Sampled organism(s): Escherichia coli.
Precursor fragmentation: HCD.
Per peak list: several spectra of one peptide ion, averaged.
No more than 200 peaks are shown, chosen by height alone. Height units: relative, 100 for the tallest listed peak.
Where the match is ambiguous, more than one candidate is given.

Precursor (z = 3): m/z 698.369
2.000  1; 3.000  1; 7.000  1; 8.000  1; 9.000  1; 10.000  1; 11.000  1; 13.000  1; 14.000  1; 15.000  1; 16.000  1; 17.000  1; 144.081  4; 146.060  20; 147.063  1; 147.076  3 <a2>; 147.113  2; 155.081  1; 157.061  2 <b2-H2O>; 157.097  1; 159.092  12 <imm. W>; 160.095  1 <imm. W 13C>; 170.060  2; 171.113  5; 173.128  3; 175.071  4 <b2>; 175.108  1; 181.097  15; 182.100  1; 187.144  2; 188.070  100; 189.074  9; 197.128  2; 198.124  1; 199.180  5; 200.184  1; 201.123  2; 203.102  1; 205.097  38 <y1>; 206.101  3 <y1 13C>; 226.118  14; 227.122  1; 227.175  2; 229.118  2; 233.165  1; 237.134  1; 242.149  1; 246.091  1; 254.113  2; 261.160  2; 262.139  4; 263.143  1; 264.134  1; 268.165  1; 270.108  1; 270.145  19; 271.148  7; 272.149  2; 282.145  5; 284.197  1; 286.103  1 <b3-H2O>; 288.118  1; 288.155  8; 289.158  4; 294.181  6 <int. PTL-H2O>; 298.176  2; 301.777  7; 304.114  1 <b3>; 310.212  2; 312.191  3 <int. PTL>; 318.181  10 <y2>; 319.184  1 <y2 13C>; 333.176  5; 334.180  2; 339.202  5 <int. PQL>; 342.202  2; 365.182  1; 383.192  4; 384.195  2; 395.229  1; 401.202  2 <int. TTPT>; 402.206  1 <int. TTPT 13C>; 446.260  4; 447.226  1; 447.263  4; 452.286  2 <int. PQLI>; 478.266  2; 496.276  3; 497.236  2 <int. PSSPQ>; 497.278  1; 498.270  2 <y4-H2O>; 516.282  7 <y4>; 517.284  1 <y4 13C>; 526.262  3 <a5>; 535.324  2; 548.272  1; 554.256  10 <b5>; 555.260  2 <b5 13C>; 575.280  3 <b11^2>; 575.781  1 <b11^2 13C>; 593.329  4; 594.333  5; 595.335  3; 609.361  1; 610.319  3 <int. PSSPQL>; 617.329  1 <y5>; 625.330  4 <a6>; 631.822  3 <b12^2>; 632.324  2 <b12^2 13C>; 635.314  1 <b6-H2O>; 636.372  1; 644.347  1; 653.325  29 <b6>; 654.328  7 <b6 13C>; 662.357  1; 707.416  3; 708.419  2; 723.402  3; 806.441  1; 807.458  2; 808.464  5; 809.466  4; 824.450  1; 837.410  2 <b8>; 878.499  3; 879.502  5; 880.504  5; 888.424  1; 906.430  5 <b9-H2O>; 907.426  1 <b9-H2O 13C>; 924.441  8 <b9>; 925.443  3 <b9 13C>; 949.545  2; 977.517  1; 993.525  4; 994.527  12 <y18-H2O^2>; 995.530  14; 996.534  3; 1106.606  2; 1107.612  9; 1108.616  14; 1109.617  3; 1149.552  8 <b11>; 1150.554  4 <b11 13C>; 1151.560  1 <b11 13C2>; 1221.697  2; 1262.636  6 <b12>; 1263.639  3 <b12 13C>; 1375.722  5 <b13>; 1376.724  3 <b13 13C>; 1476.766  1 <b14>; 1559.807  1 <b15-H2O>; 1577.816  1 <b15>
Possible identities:
  SSELHVPSSPQLITTPTLW, secure
Chemical formula: C95H149N23O30; Matched intensity: 37%; Backbone bonds with an ion: 13 of 18; Source protein: Isochorismate synthase EntC (entC, P0AEJ2); Residues whose order the peaks leave open: L4-H5, P7-S8, P10-Q11, P16-T17